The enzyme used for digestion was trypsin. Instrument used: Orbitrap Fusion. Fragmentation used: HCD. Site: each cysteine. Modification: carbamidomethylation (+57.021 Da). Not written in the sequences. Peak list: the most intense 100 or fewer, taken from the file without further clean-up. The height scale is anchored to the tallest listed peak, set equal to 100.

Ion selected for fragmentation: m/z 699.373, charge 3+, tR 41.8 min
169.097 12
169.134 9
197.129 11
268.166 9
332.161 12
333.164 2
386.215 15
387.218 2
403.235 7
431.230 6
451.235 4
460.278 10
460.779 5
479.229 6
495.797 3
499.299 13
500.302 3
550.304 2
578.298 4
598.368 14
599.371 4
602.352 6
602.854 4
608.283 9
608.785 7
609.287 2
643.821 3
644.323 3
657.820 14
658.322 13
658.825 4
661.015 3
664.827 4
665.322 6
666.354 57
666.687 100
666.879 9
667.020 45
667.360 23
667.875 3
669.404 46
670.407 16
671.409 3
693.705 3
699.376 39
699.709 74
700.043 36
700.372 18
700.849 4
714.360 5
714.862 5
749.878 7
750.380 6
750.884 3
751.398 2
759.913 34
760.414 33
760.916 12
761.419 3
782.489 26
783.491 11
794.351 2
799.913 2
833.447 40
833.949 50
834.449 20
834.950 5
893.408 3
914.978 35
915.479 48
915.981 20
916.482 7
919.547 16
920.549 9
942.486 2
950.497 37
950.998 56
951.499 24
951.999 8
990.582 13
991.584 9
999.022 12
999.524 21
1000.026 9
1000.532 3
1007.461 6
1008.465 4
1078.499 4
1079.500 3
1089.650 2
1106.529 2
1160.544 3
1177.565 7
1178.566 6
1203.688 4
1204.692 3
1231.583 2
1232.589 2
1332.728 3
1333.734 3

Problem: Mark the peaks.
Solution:
169.097,int. PA
169.134,a_2
197.129,b_2
268.166,b_3
332.161,int. PAY
333.164,int. PAY isotope
386.215,y_3
387.218,y_3 isotope
403.235,a_4
431.230,b_4
460.278,y_8++
460.779,y_8++ isotope
479.229,int. PAYF
495.797,y_9++
499.299,y_4
500.302,y_4 isotope
550.304,a_5
578.298,b_5
598.368,y_5
599.371,y_5 isotope
602.352,y_11++
602.854,y_11++ isotope
657.820,b_11++
658.322,b_11++ isotope
658.825,b_11++ 2nd isotope
666.354,y_17+++
666.687,y_17+++ isotope
666.879,y_12++
667.020,y_17+++ 2nd isotope
667.360,y_17+++ 3rd isotope
669.404,y_6
670.407,y_6 isotope
671.409,y_6 2nd isotope
693.705,precursor-NH3+++
699.376,precursor+++
699.709,precursor+++ isotope
700.043,precursor+++ 2nd isotope
700.372,precursor+++ 3rd isotope
714.360,b_12++
714.862,b_12++ isotope
749.878,b_13++
750.380,b_13++ isotope
750.884,b_13++ 2nd isotope
751.398,y_13-NH3++
759.913,y_13++
760.414,y_13++ isotope
760.916,y_13++ 2nd isotope
761.419,y_13++ 3rd isotope
782.489,y_7
783.491,y_7 isotope
794.351,int. PAYFWE
833.447,y_14++
833.949,y_14++ isotope
834.449,y_14++ 2nd isotope
834.950,y_14++ 3rd isotope
914.978,y_15++
915.479,y_15++ isotope
915.981,y_15++ 2nd isotope
916.482,y_15++ 3rd isotope
919.547,y_8
920.549,y_8 isotope
950.497,y_16++
950.998,y_16++ isotope
951.499,y_16++ 2nd isotope
951.999,y_16++ 3rd isotope
990.582,y_9
991.584,y_9 isotope
999.022,y_17++
999.524,y_17++ isotope
1000.026,y_17++ 2nd isotope
1000.532,y_17++ 3rd isotope
1007.461,b_8
1008.465,b_8 isotope
1089.650,y_10
1106.529,b_9
1160.544,b_10-NH3
1177.565,b_10
1178.566,b_10 isotope
1203.688,y_11
1204.692,y_11 isotope
1332.728,y_12
1333.734,y_12 isotope

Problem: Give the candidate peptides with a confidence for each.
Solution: VPAYFWENVAHIAVLPNR, confident, 99%